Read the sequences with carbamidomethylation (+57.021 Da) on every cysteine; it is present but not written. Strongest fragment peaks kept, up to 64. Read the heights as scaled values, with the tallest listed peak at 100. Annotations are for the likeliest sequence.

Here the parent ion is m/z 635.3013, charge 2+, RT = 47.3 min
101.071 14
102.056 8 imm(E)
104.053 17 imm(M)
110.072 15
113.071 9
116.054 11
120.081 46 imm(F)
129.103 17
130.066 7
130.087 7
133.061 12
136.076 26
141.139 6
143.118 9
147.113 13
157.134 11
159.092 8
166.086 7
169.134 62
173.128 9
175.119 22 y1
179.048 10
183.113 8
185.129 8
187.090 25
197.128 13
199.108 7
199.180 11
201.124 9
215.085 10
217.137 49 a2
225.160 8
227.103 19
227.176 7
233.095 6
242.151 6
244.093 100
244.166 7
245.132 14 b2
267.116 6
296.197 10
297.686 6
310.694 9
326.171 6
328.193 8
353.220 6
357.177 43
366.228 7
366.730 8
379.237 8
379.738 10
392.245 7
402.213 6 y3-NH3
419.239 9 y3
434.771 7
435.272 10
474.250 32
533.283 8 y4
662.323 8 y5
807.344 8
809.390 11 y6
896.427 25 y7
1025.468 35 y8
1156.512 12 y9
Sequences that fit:
#1 IMESFENPFR: 99%
Calculated mass: 1268.5860 Da | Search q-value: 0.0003 | Cleavage: one end was not made by the enzyme

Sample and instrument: Species: Homo sapiens. The study examines how S-acylation of TDP43 at Cys244 affects its interactions and condensation in ALS. TurboID proximity labelling in SH-SY5Y cells compared wild-type TDP43 with the S-acylation-deficient C244A mutant and a control vector, followed by streptavidin pull-down and proteomics. The sample: strain: SH-SY5Y; material: cells; genotype: TurboID-TDP43 wild type; extract: streptavidin pull-down. Peptides were generated by digestion with trypsin. Tandem mass spectra were obtained on Q Exactive by means of HCD fragmentation.